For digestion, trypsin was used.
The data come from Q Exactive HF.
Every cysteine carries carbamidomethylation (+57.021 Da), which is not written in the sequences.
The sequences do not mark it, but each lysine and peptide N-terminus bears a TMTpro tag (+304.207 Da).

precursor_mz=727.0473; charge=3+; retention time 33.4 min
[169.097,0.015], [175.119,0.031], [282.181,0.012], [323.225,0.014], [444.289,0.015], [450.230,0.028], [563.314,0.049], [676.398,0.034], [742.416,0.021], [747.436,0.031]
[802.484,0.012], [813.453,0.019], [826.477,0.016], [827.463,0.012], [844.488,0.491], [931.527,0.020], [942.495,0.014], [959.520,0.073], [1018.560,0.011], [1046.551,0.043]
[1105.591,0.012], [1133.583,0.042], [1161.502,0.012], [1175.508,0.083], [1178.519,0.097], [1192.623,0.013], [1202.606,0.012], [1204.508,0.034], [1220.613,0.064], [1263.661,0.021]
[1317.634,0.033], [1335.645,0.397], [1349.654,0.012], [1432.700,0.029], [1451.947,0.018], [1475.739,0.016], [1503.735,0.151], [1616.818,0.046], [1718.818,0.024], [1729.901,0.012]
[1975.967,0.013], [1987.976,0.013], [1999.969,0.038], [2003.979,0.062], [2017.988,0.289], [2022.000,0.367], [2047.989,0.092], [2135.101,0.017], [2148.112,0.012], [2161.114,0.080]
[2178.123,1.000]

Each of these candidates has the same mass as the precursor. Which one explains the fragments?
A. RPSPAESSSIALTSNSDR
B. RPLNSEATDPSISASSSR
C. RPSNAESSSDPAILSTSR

RPSNAESSSDPAILSTSR, candidate C.

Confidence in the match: 99%
Fragment matches: PA internal at 169.097; y1 at 175.119; PAI internal at 282.181; y4 at 450.230; y5 at 563.314; y6 at 676.398; b4-NH3 at 742.416; y7 at 747.436; b5-NH3 at 813.453; y8-H2O at 826.477; y8-NH3 at 827.463; y8 at 844.488; a6 at 931.527; b6-NH3 at 942.495; b6 at 959.520; a7 at 1018.560; b7 at 1046.551; a8 at 1105.591; b8 at 1133.583; a9 at 1192.623; b9-H2O at 1202.606; b9 at 1220.613; b10-H2O at 1317.634; b10 at 1335.645; y13 at 1349.654; b11 at 1432.700; a12 at 1475.739; b12 at 1503.735; b13 at 1616.818; y17 at 1718.818; b14 at 1729.901; b17-NH3 at 1987.976